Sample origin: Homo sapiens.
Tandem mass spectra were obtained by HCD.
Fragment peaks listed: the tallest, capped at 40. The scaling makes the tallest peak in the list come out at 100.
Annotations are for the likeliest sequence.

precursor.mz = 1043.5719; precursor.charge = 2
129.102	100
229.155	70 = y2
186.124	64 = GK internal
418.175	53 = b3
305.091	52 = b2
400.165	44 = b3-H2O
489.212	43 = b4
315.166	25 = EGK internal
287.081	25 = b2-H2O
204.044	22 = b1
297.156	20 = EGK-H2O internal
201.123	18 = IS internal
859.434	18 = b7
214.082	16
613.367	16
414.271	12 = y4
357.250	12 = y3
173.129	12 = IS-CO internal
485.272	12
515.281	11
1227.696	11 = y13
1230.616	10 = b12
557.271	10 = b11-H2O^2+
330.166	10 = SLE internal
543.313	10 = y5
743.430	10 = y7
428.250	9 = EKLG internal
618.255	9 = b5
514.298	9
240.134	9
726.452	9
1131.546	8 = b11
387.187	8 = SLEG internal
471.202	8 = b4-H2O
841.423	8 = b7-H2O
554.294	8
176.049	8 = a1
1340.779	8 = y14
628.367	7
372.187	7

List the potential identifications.
[Carbamyl]-C[Carbamidomethyl]TLAEKLGGSAVISLEGKPL
Certainty: very strong
Alternatives: none

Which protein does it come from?
Cofilin-1 (CFL1, P23528), residues 147 to 166.

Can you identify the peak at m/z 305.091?
That's b2 at m/z 305.091, in other words the first 2 residues (CT), charge 1+.